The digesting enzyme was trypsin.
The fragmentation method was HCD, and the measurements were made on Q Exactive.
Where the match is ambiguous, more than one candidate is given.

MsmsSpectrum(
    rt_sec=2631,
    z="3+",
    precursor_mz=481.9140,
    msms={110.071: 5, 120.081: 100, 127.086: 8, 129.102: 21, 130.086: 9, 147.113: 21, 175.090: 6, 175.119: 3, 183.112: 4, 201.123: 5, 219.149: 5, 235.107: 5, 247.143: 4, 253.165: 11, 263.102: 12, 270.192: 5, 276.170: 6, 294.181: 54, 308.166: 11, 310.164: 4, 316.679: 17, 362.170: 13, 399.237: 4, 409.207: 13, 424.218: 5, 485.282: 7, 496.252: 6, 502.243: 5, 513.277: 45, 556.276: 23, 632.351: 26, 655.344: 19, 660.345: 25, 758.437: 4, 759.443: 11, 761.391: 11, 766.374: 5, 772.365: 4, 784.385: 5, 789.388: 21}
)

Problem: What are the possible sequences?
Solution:
1) IRENFEVFDFK, almost certain, 99%

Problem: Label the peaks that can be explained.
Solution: 120.08 -> imm(F), 127.09 -> b2-NH3(2+), 129.10 -> y1-H2O, 130.09 -> y1-NH3, 147.11 -> y1, 219.15 -> VF-CO internal, 235.11 -> FD-CO internal, 247.14 -> VF internal, 253.17 -> b2-NH3, 263.10 -> FD internal, 270.19 -> b2, 276.17 -> y2-H2O, 294.18 -> y2, 362.17 -> VFD internal, 399.24 -> b3, 409.21 -> y3, 485.28 -> a4, 496.25 -> b4-NH3, 513.28 -> b4, 556.28 -> y4, 632.35 -> a5, 655.34 -> y5, 660.35 -> b5, 761.39 -> a6, 766.37 -> y6-H2O, 772.37 -> b6-NH3, 784.39 -> y6, 789.39 -> b6

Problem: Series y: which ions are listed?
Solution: y1, y2, y3, y4, y5 and y6.